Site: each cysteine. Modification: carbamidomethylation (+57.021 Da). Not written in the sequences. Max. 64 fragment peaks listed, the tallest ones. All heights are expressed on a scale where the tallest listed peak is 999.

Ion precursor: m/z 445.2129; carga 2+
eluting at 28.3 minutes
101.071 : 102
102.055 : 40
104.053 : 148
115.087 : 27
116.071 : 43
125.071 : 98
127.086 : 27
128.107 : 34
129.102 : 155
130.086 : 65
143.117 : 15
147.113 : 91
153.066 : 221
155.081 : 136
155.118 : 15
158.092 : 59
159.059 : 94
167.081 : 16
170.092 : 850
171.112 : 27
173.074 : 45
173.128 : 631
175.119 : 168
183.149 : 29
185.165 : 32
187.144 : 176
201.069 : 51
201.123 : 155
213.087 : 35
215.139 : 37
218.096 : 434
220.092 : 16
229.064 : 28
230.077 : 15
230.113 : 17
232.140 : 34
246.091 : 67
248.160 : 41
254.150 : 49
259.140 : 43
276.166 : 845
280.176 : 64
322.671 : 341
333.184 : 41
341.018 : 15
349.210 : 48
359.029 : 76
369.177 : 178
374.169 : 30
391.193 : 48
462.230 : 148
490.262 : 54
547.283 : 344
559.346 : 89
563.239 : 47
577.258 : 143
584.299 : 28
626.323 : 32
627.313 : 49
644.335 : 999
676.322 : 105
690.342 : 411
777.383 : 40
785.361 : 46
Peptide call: NMPGVDTR [0.99]
Chemical formula: C35H60N12O13S; Theoretical neutral mass: 888.4124 Da; Matched intensity: 48%; Protein's organism: Chlorella vulgaris; Stretches of unproven order: N1-M2
Peak annotations:
104.053,M immonium
127.086,internal-PG-28
155.081,internal-PG
158.092,y1-17
175.119,y1
218.096,a2
229.064,b2-17
246.091,b2
254.150,internal-PGV
259.140,y2-17
276.166,y2
322.671,y6(2+)
369.177,internal-PGVD
374.169,y3-17
391.193,y3
490.262,y4
547.283,y5
626.323,y6-18
627.313,y6-17
644.335,y6

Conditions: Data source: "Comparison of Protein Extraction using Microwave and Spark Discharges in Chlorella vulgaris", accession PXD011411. Organism of origin: Chlorella vulgaris. Sample details: material: whole cells; treatment: spark discharge; extract: pellet; time: directly processed. Cleaved with trypsin. Measured on Q Exactive (HCD).